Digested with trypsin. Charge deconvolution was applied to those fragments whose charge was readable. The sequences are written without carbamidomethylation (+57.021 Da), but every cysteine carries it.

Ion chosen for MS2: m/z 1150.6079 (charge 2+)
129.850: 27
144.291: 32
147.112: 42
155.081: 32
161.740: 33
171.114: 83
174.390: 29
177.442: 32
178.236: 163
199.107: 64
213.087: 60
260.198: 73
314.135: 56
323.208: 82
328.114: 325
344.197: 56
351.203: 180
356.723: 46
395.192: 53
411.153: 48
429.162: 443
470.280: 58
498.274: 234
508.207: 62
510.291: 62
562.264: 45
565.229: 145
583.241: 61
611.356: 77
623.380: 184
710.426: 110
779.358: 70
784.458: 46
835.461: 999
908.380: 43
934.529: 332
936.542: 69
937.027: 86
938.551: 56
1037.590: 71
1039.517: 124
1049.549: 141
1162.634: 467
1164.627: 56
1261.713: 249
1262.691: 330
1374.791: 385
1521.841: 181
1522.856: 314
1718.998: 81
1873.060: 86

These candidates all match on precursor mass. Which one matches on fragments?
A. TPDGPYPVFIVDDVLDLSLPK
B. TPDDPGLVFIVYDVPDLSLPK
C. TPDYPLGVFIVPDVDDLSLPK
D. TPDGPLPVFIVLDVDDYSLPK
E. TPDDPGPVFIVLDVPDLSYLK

(E)

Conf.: 99%
Peak annotations: 147.112 -> y1 | 155.081 -> PG internal | 171.114 -> a2 | 199.107 -> b2 | 213.087 -> PD internal | 260.198 -> y2 | 314.135 -> b3 | 328.114 -> PDD internal | 344.197 -> PVF internal | 351.203 -> PGPV internal | 411.153 -> b4-H2O | 429.162 -> b4 | 498.274 -> PGPVF internal | 508.207 -> b5-H2O | 510.291 -> y4 | 565.229 -> b6-H2O | 583.241 -> b6 | 611.356 -> PGPVFI internal | 623.380 -> y5 | 779.358 -> b8 | 835.461 -> y7 | 934.529 -> y8 | 936.542 -> y17^2+ | 1039.517 -> b10 | 1049.549 -> y9 | 1162.634 -> y10 | 1261.713 -> y11 | 1374.791 -> y12 | 1521.841 -> y13 | 1522.856 -> y13 isotope